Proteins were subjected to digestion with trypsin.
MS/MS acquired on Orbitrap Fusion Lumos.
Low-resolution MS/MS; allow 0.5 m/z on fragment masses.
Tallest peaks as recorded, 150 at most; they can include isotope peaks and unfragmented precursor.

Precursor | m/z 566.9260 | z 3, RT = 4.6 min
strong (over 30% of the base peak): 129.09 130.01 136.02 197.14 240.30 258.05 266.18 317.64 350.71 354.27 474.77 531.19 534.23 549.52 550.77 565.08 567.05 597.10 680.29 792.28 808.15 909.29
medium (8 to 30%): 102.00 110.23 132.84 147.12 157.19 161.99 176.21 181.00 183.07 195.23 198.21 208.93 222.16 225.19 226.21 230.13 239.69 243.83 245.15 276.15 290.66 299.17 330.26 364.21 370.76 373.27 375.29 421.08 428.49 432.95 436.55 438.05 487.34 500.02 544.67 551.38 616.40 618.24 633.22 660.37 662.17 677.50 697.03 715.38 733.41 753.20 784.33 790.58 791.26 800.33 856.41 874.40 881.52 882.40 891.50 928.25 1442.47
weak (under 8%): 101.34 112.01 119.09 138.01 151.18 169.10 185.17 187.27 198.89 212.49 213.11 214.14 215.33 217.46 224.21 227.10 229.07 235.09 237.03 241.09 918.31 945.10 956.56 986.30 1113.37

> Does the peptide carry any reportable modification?
Affirmative: carbamidomethylation on C10.

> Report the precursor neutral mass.
From (m/z − 1.00728) × 3 we get 1697.756 Da.

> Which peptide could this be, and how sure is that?
1. QKYQELTQEC[Carbamidomethyl]DEK	0.99

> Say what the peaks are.
y1-18 or b2(2+) (129.09), imm Y (136.02), y1 (147.12), a2 (229.07), y2 (276.15), y4 (551.38), y5 (680.29), y6-17 (791.26), y6 (808.15), b7 (891.50), y7 (909.29), y11 (1442.47)

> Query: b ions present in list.
b7.

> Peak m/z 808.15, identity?
At m/z 808.15: y6, corresponding to the last 6 residues (QECDEK), charge 1+.